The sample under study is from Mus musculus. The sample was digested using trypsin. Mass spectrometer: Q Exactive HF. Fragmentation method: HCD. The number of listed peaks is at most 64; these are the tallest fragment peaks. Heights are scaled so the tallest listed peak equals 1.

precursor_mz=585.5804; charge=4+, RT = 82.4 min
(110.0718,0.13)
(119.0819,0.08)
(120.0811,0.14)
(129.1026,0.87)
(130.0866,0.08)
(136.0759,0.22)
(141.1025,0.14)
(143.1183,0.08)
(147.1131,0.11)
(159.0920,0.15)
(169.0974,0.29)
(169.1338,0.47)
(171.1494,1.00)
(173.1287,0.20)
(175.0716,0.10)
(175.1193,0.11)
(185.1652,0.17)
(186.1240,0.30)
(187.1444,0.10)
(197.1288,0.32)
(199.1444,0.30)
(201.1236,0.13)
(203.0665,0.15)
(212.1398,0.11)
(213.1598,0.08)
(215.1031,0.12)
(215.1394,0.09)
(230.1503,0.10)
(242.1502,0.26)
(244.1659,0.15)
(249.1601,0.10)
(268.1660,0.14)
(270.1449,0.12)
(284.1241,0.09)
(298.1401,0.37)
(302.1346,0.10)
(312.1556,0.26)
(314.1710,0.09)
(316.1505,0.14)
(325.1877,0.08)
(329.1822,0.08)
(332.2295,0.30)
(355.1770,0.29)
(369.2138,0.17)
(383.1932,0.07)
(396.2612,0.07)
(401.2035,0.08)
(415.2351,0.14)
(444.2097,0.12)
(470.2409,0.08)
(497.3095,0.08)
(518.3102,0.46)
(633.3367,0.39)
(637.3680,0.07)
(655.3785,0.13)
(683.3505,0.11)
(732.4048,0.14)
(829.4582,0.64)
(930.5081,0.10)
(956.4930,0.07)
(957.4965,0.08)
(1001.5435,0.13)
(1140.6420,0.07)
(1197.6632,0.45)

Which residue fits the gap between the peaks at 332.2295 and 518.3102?
They sit 186.0807 apart, and that matches tryptophan (W) (residue mass 186.0793).

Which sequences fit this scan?
VVDSLQLTGTKPVATPVDWK[Carbamidomethyl]K (good)

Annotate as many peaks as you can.
y1-H2O = 129.1026 | y1-NH3 = 130.0866 | y1 = 147.1131 | immonium W = 159.0920 | a2 = 171.1494 | b2 = 199.1444 | internal-PVA = 268.1660 | internal-ATP = 270.1449 | internal-VDS-H2O = 284.1241 | internal-DSL-H2O = 298.1401 | internal-VDS = 302.1346 | internal-PVD = 312.1556 | b3 = 314.1710 | internal-DSL = 316.1505 | internal-SLQ = 329.1822 | y2 = 332.2295 | internal-PVAT = 369.2138 | b4-H2O = 383.1932 | internal-KPVA = 396.2612 | b4 = 401.2035 | y6++ = 415.2351 | internal-DSLQ = 444.2097 | y3 = 518.3102 | y4 = 633.3367 | internal-PVDWK[Carbamidomethyl] = 683.3505 | y5 = 732.4048 | y6 = 829.4582 | y7 = 930.5081 | y8 = 1001.5435 | y10 = 1197.6632

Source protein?
Peroxiredoxin-6 (Prdx6, O08709), residues 163 to 183.

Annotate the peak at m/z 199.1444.
m/z 199.1444 = b2; the first 2 residues (VV), charge 1+.

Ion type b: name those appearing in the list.
b2, b3 and b4.